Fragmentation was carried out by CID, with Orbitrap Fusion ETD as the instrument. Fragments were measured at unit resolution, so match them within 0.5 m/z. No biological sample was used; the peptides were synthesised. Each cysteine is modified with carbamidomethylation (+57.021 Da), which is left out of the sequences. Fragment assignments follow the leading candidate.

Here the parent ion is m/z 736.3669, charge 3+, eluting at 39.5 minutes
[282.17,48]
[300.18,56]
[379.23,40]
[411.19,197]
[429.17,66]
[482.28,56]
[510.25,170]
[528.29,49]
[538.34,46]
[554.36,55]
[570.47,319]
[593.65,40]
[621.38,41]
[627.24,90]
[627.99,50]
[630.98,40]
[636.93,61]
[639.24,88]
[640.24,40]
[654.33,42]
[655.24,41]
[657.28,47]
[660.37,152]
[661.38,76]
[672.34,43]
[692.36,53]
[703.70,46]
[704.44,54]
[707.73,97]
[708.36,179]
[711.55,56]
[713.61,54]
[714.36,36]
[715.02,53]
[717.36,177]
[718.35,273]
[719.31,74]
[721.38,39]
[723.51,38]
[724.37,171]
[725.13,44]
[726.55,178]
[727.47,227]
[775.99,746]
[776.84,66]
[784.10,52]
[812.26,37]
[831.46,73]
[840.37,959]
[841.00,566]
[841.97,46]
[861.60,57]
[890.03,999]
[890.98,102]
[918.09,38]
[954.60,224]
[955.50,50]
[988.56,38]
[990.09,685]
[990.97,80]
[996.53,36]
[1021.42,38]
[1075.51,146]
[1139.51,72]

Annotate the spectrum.
554.36 = y4, 1139.51 = y9, 570.47 = y9^2+, 775.99 = y13^2+, 840.37 = y14^2+, 890.03 = y15^2+, 990.09 = y17^2+, 660.37 = y17^3+, 300.18 = b3, 429.17 = b4, 528.29 = b5, 657.28 = b6, 282.17 = b3-18, 411.19 = b4-18, 510.25 = b5-18, 639.24 = b6-18, 627.24 = y10^2+ or b12^2+, 954.60 = y16^2+ or b9, 640.24 = b6-18 isotope

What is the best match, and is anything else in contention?
EVAEVESPLNPSCKIMTFR
Estimated confidence: 0.99

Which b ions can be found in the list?
b3, b4, b5 and b6.

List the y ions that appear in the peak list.
y4, y9, y13, y14, y15 and y17.